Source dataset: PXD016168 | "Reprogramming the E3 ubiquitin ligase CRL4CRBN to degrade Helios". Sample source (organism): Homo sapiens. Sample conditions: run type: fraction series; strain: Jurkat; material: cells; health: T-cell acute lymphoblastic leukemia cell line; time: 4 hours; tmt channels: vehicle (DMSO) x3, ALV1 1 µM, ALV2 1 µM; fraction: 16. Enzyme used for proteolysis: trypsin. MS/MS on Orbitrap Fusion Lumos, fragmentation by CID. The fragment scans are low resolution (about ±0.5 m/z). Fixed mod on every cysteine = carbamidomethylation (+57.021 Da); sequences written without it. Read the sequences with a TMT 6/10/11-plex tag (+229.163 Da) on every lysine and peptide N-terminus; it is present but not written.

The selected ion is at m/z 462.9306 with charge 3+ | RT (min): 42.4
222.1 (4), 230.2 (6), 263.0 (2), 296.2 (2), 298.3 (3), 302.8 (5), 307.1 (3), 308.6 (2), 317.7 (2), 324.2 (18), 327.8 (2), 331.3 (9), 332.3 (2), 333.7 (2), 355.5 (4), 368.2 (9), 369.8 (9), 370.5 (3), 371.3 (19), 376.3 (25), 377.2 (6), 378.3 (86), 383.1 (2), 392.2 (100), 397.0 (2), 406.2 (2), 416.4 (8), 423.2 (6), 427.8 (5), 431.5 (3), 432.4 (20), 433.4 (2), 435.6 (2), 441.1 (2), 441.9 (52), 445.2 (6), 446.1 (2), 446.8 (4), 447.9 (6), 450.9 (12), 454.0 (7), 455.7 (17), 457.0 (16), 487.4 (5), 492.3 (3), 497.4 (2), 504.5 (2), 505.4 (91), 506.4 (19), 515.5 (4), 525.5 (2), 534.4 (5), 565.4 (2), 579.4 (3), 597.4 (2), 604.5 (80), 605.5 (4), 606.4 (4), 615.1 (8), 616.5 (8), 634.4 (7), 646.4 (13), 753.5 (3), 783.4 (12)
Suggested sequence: TEWHVEK
P(correct): 99%
PTMs: only the fixed ones | Monoisotopic mass: 1385.7709 Da | Intensity explained: 55% | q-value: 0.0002 | From protein: Probable JmjC domain-containing histone demethylation protein 2C (JMJD1C, Q15652) | Residues: 1287-1293 | Organism: Homo sapiens | Precursor neutral mass: 1385.770 Da
Fragment ions:
y1 376.3
y2 505.4
y3 604.5
y4(2+) 371.3
b1 331.3
b3 646.4
b4 783.4
b4(2+) 392.2
b5(2+) 441.9
precursor-H2O(3+) 457.0
y1 13C 377.2
y3 13C 605.5